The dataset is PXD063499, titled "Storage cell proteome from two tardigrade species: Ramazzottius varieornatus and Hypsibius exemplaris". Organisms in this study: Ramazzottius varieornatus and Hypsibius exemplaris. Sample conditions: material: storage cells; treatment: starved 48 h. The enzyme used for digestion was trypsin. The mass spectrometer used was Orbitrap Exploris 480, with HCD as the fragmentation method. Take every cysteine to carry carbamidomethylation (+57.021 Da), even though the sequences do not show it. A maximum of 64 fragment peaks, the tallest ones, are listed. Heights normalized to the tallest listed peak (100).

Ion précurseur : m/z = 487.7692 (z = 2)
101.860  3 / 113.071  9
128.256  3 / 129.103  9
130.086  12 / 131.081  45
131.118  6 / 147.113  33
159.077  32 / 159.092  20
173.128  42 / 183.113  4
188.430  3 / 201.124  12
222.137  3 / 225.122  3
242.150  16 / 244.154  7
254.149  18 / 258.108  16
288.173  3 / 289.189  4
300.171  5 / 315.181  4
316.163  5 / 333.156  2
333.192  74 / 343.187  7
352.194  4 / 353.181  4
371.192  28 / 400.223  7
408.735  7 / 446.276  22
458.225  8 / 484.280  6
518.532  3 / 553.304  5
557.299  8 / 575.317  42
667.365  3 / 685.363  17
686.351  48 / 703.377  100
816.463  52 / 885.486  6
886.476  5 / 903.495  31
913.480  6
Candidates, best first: {"ASIQEIWK": 0.99}
Modifications: none; Error: +0.6 ppm; Cleavages seen: 7 of 7; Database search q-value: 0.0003; Protein match: 10-formyltetrahydrofolate dehydrogenase (RvY_05615-1, A0A1D1UW71)
Fragment assignments: y5 = 703.377; y2 = 333.192; y6 = 816.463; y5-NH3 = 686.351; a2 = 131.081; y4 = 575.317; internal SI-CO = 173.128; y1 = 147.113; b2 = 159.077; y7 = 903.495; internal IQE = 371.192; y3 = 446.276; Imm-W = 159.092; b3-H2O = 254.149; y5-H2O = 685.363; internal IQ = 242.150; internal QE = 258.108; y1-NH3 = 130.086; internal SI = 201.124; y1-H2O = 129.103; internal SIQE = 458.225; y5-H2O^2 = 343.187; y6^2 = 408.735; b4 = 400.223; y7-H2O = 885.486; internal IQEI = 484.280; internal IW = 300.171; y2-NH3 = 316.163; y2-H2O = 315.181; y5^2 = 352.194; internal IQE-H2O = 353.181; internal SI-H2O = 183.113